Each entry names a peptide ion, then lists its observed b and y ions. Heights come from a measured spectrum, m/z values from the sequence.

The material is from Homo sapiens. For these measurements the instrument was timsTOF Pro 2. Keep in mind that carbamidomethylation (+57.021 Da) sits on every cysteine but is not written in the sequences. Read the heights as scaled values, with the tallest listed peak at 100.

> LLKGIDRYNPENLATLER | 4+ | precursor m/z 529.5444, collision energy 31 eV
<pre>
[1526.833,9] b13
[1413.749,55] b12
[1073.610,21] b9
[959.567,26] b8
[816.457,28] y7
[799.438,17] b14++
[796.504,16] b7
[707.378,100] b12++
[702.414,23] y6
[650.356,30] b11++
[589.330,43] y5
[585.835,35] b10++
[537.309,39] b9++
[525.376,18] b5
[518.293,65] y4
[473.254,33] y8++
[417.246,33] y3
[304.162,30] y2
[259.650,30] y4++
</pre>

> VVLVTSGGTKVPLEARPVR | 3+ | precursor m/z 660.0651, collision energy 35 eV
<pre>
[1041.630,11] b11
[1036.626,11] y9
[937.558,13] y8
[890.526,49] y17++
[833.984,51] y16++
[784.449,100] y15++
[733.926,65] y14++
[690.909,23] b14++
[690.410,38] y13++
[661.899,50] y12++
[656.398,15] b7
[633.388,30] y11++
[599.376,18] b6
[598.378,7] y5
[582.864,17] y10++
[527.341,17] y4
[518.817,17] y9++
[512.344,15] b5
[469.283,22] y8++
[411.297,33] b4
[312.228,19] b3
[299.693,46] y5++
</pre>

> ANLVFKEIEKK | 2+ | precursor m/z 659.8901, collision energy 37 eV
<pre>
[1133.693,25] y9
[1044.572,55] b9
[1020.609,33] y8
[921.540,61] y7
[915.530,17] b8
[774.472,82] y6
[673.403,20] b6
[646.377,40] y5
[545.308,40] b5
[404.250,100] y3
[398.240,64] b4
[299.171,61] b3
[275.208,68] y2
</pre>

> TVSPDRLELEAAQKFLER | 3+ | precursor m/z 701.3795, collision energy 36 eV
<pre>
[1410.722,36] b13
[1282.664,23] b12
[1211.627,45] b11
[1204.668,14] y10
[1140.589,22] b10
[1091.584,18] y9
[1011.547,30] b9
[962.542,27] y8
[951.508,100] y16++
[907.992,55] y15++
[899.989,29] b16++
[898.463,55] b8
[891.505,39] y7
[843.446,39] b15++
[820.468,42] y6
[723.901,53] y12++
[692.409,99] y5
[667.359,14] y11++
[656.336,32] b6
[606.317,44] b11++
[602.838,39] y10++
[570.798,72] b10++
[564.314,77] y4
[506.277,59] b9++
[500.235,13] b5
[481.775,63] y8++
[446.256,66] y7++
[417.246,39] y3
[410.737,69] y6++
[385.208,67] b4
</pre>

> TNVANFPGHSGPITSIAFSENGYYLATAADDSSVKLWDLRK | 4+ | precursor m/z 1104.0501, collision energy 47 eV
<pre>
[1561.277,33] y28++
[1467.238,69] y26++
[1461.770,51] y12
[1410.696,82] y25++
[1375.177,85] y24++
[1319.632,49] b25++
[1301.643,31] y23++
[1258.127,62] y22++
[1231.716,51] y10
[1193.605,36] y21++
[1136.584,36] y20++
[1100.027,58] b22++
[1026.542,86] y18++
[1014.495,100] b20++
[949.973,93] b19++
[906.457,80] b18++
[888.468,39] y16++
[852.949,99] y15++
[832.923,66] b17++
[797.405,21] b16++
[766.907,82] y13++
[740.863,71] b15++
[647.315,97] b6
[541.754,56] b11++
[416.298,33] y3
[315.166,30] b3
</pre>

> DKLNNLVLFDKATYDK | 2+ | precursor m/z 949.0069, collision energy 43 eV
<pre>
[1426.758,29] y12
[1312.715,45] y11
[1199.631,26] y10
[1172.631,58] b10
[1100.562,58] y9
[987.478,78] y8
[597.288,84] y5
[526.251,99] y4
[425.203,100] y3
[262.140,43] y2
</pre>